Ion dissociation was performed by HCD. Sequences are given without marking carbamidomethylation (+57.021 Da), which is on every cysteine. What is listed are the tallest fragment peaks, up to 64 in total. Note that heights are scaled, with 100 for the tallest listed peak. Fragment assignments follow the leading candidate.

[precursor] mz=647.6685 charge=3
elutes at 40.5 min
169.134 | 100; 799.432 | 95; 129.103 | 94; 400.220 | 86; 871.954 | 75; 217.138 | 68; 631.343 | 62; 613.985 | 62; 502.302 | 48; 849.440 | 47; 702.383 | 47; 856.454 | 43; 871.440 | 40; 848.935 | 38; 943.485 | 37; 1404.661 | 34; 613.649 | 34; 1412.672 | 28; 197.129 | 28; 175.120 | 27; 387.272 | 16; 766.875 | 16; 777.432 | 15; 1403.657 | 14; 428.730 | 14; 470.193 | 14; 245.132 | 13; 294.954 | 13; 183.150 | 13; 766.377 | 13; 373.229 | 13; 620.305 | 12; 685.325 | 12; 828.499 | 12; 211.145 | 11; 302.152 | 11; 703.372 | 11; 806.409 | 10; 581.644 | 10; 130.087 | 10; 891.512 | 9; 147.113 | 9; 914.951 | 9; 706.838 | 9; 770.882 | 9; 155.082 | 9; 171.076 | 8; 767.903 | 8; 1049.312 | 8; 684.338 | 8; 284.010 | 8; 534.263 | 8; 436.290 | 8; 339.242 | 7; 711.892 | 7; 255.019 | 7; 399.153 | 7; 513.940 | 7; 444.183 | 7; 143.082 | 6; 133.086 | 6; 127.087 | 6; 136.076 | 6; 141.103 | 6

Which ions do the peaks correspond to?
y1 +R at 175.120, y3 +LV at 387.272, y4 +D at 502.302, y5 +E at 631.343, y6 +A at 702.383, y7 +P at 799.432, y7++ at 400.220, y8 +G at 856.454, y8++ at 428.730, y9 +S at 943.485, y14 at 1412.672, y14++ at 706.838, y15++ +K at 770.882, y17++ +GV at 848.935, b2 +LM at 245.132, b3 +G at 302.152, b13++ at 620.305, b11-H2O++ at 534.263, a2 at 217.138, internal PG-CO at 127.087, internal PG at 155.082, internal PGED at 399.153, y17++ M+1 at 849.440

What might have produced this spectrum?
LMGVKPGEDASGPAEDLVR, confident